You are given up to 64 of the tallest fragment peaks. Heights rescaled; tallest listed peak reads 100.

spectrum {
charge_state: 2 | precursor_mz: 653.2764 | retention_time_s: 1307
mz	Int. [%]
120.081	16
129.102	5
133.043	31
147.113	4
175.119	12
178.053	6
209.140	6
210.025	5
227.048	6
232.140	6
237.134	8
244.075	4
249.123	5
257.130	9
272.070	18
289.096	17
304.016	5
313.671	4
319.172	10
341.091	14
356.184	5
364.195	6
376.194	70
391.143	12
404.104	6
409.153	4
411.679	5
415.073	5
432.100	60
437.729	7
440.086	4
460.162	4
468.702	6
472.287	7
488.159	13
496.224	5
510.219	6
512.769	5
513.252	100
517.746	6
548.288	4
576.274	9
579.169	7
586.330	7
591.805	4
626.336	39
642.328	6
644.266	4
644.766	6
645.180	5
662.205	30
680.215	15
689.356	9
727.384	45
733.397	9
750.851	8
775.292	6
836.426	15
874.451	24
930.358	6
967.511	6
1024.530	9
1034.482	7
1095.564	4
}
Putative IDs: {"C[+57.0215]Q[-17.0265]C[+57.0215]FTIHGSGR": "90%"}
Mods: carbamidomethylation on C1, ammonia loss on Q2 and carbamidomethylation on C3 | Mass error: -0.6 ppm | Bonds covered: 9 of 10 | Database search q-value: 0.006 | Species: Homo sapiens | Neutral mass: 1304.538 Da | Order not shown by the fragments: C1-Q2
Marked peaks:
immonium F 120.08
a1 133.04
y1 175.12
y2 232.14
a2 244.08
internal-FT 249.12
y5^2 257.13
b2 272.07
y6^2 313.67
y3 319.17
y7^2 364.20
y4 376.19
internal-C[+57.0215]FT-18 391.14
a3 404.10
internal-C[+57.0215]FT 409.15
b3-17 415.07
b3 432.10
y8^2 437.73
y5-17 496.22
y5 513.25
y9^2 517.75
b4 579.17
y6 626.34
precursor-18^2 644.27
precursor-17^2 644.77
b5-18 662.21
b5 680.22
y7 727.38
b6-18 775.29
y8 874.45
b7 930.36
y9 1034.48

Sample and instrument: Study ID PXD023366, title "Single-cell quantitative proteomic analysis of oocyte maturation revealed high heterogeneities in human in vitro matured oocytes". The sample was sourced from Homo sapiens. Sample conditions: material: oocyte (single cell); time: germinal vesicle stage; treatment: none (immature). The protease used was trypsin. Instrument: Q Exactive HF, HCD.